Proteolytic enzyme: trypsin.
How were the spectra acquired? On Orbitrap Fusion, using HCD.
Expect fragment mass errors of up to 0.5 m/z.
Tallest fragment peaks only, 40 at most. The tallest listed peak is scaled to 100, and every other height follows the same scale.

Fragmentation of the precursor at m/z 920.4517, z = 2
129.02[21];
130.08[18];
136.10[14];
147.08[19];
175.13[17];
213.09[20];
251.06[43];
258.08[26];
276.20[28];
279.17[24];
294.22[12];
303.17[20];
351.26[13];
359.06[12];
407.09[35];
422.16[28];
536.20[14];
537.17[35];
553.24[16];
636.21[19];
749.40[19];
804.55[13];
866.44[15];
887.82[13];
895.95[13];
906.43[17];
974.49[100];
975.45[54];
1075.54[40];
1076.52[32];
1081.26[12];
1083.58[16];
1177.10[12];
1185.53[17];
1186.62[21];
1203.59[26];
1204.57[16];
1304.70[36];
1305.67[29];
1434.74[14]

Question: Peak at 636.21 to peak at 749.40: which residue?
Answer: Gap of 113.19 observed, consistent with residue mass 113.08 for leucine or isoleucine (L/I).

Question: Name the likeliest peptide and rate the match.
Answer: MFQETQTPQLVDAGFK
Probability: 99%

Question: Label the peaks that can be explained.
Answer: y9 = 974.49, y9 13C = 975.45, a2 = 251.06, y10 = 1075.54, y12 = 1304.70, b3 = 407.09, y5 = 537.17, y10 13C = 1076.52, y12 13C = 1305.67, y2-H2O = 276.20, y4 = 422.16, y11 = 1203.59, b2 = 279.17, y1-H2O = 129.02, y11-NH3 or b10-H2O = 1186.62, y6 = 636.21, y7 = 749.40, y1 = 147.08, y11-H2O = 1185.53, b10 = 1204.57, b7 = 866.44, b4 = 536.20, y3 = 351.26, y2 = 294.22

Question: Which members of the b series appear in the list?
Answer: b2, b3, b4, b7 and b10.

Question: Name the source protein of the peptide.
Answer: Guanidinoacetate N-methyltransferase B (gamt-b, Q5HZ68), residues 185 to 200 (shared; other genes: 1).